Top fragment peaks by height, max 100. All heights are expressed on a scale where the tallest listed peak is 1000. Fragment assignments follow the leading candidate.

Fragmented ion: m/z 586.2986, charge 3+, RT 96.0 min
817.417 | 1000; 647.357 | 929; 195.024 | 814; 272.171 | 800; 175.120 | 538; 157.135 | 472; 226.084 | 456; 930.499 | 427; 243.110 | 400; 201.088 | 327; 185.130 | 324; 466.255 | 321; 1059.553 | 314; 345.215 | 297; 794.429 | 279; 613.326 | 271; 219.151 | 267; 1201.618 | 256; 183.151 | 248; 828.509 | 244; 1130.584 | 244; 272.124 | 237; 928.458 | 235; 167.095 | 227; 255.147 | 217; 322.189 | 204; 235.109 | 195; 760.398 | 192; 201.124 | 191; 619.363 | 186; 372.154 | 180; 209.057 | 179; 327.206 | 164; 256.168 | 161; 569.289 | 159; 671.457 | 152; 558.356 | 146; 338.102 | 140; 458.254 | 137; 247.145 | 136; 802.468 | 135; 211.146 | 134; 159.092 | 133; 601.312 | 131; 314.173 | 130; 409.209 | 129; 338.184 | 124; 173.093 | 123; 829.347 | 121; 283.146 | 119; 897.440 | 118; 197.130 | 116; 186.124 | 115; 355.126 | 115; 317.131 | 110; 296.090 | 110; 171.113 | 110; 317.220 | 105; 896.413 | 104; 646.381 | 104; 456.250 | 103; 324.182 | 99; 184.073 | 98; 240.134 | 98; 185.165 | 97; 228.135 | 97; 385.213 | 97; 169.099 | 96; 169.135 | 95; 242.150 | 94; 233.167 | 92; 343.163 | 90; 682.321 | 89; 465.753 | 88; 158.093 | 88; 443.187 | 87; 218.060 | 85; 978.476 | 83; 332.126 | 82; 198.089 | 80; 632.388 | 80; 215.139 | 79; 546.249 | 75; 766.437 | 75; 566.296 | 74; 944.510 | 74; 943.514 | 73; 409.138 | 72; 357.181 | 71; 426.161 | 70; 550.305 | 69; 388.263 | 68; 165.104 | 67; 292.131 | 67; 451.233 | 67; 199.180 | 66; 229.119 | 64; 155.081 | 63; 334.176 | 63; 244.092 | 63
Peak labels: 175.120 y1; 272.171 y2; 466.255 y3; 613.326 y4; 760.398 y5; 817.417 y6; 409.209 y6²⁺; 930.499 y7; 465.753 y7²⁺; 1059.553 y8; 1130.584 y9; 1201.618 y10; 601.312 y10²⁺; 243.110 b2; 372.154 b3; 443.187 b4; 158.093 y1-NH3; 255.147 y2-NH3; 226.084 b2-NH3; 355.126 b3-NH3; 426.161 b4-NH3; 256.168 int AIA; 272.124 int AAE; 314.173 int EAI; 327.206 int AIAA; 385.213 int EAIA; 546.249 int GFFH[Carbamidomethyl]
Call: NQEAIAAEIGFFH[Carbamidomethyl]PR
ID confidence: 0.90
Modified residues: carbamidomethylation on H13
Chemical formula: C79H117N23O23
Error: +2.7 ppm
Bonds covered: 13 of 14
Observed mass: 1755.874 Da
Order taken from the database: N1-Q2

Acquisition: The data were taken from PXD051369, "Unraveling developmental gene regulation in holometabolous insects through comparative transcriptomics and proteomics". The analysed material came from Bombyx mori. The sample: material: whole animal; time: egg, freshly laid (white); stage: egg. Digestion enzyme: trypsin. Instrument = Orbitrap Exploris 480; fragmentation = HCD.